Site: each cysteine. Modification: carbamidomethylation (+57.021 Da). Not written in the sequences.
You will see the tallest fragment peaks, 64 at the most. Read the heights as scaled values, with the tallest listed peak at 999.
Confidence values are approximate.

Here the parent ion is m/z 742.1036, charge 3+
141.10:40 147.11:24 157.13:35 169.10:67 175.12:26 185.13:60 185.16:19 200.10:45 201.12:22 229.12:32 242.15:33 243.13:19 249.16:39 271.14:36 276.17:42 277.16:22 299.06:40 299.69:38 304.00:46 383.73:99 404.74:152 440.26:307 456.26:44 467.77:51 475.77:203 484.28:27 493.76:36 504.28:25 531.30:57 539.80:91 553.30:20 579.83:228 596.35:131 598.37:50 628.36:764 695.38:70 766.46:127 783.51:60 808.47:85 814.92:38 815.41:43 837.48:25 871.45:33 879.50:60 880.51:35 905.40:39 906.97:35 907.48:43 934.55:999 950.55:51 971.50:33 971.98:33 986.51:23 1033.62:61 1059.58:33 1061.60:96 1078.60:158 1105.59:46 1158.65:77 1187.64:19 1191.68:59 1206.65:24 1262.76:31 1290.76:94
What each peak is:
- int(PA-CO), 141.10
- int(AL-CO), 157.13
- int(PA), 169.10
- y1, 175.12
- int(AL), 185.13
- int(AQ), 200.10
- int(LD-CO), 201.12
- int(LD), 229.12
- int(QL), 242.15
- int(AAQ), 271.14
- b5 2+, 277.16
- y6 2+, 299.69
- y8 2+, 383.73
- b8 2+, 404.74
- b9 2+, 440.26
- b4, 456.26
- y10 2+, 467.77
- b10 2+, 475.77
- b11 2+, 539.80
- b5, 553.30
- b12 2+, 596.35
- y6, 598.37
- b7, 695.38
- y8, 766.46
- b8, 808.47
- y9, 837.48
- b9, 879.50
- y10, 934.55
- b10, 950.55
- y11, 1033.62
- b11, 1078.60
- b12, 1191.68
- a13, 1262.76
- b13, 1290.76
Proposed sequence: ARLDPAALAAQLVPAPAPAAALR (high, 99%)
Chemical formula: C100H170N30O27 | Precursor mass error: +1.7 ppm | Explained intensity: 62% | Species: Bos taurus | Precursor neutral mass: 2223.289 Da

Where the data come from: Organism of origin: Bos taurus. Digestion enzyme: trypsin. Which instrument and fragmentation? Q Exactive HF and HCD.